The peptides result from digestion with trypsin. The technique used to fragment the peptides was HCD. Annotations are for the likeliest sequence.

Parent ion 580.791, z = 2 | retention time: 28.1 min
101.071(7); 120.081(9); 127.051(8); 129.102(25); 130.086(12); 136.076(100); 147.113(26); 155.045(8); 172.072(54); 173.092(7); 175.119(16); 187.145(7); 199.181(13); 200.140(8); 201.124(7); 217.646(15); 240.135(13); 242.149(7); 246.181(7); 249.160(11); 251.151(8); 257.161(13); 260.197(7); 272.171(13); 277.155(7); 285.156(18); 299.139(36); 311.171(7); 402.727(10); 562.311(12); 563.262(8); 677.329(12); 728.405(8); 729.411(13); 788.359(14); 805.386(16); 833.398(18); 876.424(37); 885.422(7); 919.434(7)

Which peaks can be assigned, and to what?
101.071 (Q immonium), 129.102 (y1-H2O), 130.086 (y1-NH3), 147.113 (y1), 155.045 (b2-NH3), 172.072 (b2), 246.181 (y2), 257.161 (a3), 285.156 (b3), 677.329 (y6), 788.359 (y7-NH3), 805.386 (y7), 876.424 (y8)

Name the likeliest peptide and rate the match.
{"GNIAQDGC[Carbamidomethyl]VVK": 0.99}

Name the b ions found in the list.
b2 and b3.

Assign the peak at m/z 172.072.
The ion observed at m/z 172.072 is b2. It represents the first 2 residues (GN), charge 1+.

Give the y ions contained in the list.
y1, y2, y6, y7 and y8.